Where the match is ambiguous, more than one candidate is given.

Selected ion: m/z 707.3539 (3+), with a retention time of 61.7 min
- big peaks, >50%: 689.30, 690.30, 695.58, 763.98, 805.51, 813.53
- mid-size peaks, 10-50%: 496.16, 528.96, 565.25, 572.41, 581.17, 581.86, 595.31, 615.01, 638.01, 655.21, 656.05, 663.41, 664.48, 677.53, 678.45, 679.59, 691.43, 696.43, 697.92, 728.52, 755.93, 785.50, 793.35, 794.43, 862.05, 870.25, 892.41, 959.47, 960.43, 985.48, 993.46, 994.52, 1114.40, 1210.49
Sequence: IGTFNPNTNPATVDLNFER
Reliability: 0.99
PTMs: none
Molecular formula: C93H142N26O31
Share of listed intensity explained: 31%
Measured neutral mass: 2119.040 Da
Order not fixed by the main ion series: I1-N7, T8-N9, N16-R19
Identified fragments:
ion	m/z
b10^2+	528.96
y4	565.25
y10^2+	581.17
b12^2+	615.01
b13-H2O^2+	655.21
y5	678.45
y12^2+	689.30
y14-H2O^2+	785.50
y6	793.35
y7	892.41
b9	959.47
b9 iso1	960.43
y8	993.46
y8 iso1	994.52

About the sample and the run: The sample was digested using trypsin. Instrument and fragmentation method: LTQ Orbitrap Velos, CID. Fragments were measured at unit resolution, so match them within 0.5 m/z.